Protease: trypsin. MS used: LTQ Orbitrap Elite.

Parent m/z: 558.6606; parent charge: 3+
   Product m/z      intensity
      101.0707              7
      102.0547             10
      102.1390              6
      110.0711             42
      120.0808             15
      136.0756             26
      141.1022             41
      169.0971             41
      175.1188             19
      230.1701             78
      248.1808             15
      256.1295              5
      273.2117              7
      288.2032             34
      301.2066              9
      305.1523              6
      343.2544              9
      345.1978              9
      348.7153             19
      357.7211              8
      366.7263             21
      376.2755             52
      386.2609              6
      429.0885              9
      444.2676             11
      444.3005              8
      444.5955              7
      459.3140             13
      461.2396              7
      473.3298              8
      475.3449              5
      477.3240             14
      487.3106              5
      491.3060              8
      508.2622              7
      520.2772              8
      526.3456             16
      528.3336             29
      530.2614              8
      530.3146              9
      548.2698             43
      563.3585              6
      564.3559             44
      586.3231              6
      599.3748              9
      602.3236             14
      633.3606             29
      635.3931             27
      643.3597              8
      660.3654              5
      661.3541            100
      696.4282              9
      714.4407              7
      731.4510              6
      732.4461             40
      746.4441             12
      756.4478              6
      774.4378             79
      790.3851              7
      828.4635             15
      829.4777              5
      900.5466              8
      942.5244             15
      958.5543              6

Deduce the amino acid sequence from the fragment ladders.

The precursor ion (m/z 558.6606, charge 3+) has a neutral mass of 1672.960 Da.

y ions: C-terminus first, starting mass water plus a proton (19.018):
y1 376.2755: +357.2577 = K(+229.16)
y2 477.3240: +101.0485 = T
y3 564.3559: +87.0319 = S
y4 635.3931: +71.0372 = A
y5 732.4461: +97.0530 = P
Subtracting the last y ion from MH+: 941.52 = a stretch that the mass alone does not identify

b series read N-terminus first; origin at a proton (1.007):
b1 301.2066: +300.1993 = A with the terminal +229.16
b2 461.2396: +160.0330 = C(+57.02)
b3 548.2698: +87.0302 = S
b4 661.3541: +113.0843 = L/I
b5 774.4378: +113.0837 = L/I
b7 942.5244: +168.0866 = possibly A + P

Reading, N- to C-terminus: [+229.1629]-AC[+57.0215]SLL(168.0866 Da)PASTK[+229.1629] (unresolved stretches are given as masses). Any L could be I.

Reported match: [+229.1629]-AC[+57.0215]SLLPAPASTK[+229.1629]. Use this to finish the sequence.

The gap of 168.0866 is PA, calculated 168.090.
Its calculated mass is 1672.959 Da, and the precursor gives 1672.960.

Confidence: 0.99
Peaks accounted for: 376.2755 [y1 +K[+229.1629]], 477.3240 [y2 +T], 564.3559 [y3 +S], 635.3931 [y4 +A], 732.4461 [y5 +P], 366.7263 [y5(2+)], 301.2066 [b1 +[+229.1629]-A], 461.2396 [b2 +C[+57.0215]], 548.2698 [b3 +S], 661.3541 [b4 +L], 774.4378 [b5 +L], 942.5244 [b7 +PA], 459.3140 [y2-H2O], 714.4407 [y5-H2O], 357.7211 [y5-H2O(2+)], 530.2614 [b3-H2O], 273.2117 [a1], 520.2772 [a3], 633.3606 [a4], 746.4441 [a5], 141.1022 [int PA-CO], 169.0971 [int PA], 256.1295 [int PAS], 230.1701 [intact tag]